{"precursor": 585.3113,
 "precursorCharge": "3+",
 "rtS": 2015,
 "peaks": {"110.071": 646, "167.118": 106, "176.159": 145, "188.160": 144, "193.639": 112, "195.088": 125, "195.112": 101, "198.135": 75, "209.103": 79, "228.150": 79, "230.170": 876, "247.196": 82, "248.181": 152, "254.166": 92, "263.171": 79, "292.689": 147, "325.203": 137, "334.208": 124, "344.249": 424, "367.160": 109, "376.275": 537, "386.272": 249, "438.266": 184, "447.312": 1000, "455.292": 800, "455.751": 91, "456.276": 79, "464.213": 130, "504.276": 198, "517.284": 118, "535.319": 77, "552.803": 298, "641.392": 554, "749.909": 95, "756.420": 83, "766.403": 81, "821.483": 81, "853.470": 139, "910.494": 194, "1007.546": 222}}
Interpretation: [TMT6plex]-RS[Phospho]PPPGPDGHAK[TMT6plex] (prob. 0.99)
Mods: a TMT 6/10/11-plex tag on the N-terminus, phosphorylation on S2 and a TMT 6/10/11-plex tag on K12
Theoretical neutral mass: 1752.9078 Da
Matched intensity: 78%
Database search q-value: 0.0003
From protein: tRNA (guanine-N(7)-)-methyltransferase non-catalytic subunit WDR4 (WDR4, P57081)
Location: 390-401
Matched peaks: imm. H 110.07; int PP-CO 167.12; b1++ 193.64; int GH 195.09; int PP 195.11; int HA 209.10; b2-H3PO4++ 228.15; cleaved tag 230.17; y3++ 292.69; b4-H3PO4++ 325.20; int PGPD 367.16; y1+ 376.28; b1+ 386.27; y2+ 447.31; b2-H3PO4+ 455.29; y7++ 455.75; int PPGPD 464.21; y8++ 504.28; y9++ 552.80; y4+ 641.39; y5+ 756.42; y6+ 853.47; y7+ 910.49; y8+ 1007.55

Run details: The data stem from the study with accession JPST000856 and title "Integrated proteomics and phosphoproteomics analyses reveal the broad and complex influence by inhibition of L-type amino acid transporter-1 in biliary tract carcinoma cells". The biological material was derived from Homo sapiens. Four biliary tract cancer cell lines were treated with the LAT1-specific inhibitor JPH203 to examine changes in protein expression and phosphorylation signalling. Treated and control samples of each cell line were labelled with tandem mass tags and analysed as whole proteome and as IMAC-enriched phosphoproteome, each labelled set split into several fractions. Sample conditions: strain: KKU-100; material: biliary tract cancer cells; extract: IMAC phosphopeptide enrichment. The protease used was trypsin. Measurements were performed with Q Exactive as the instrument.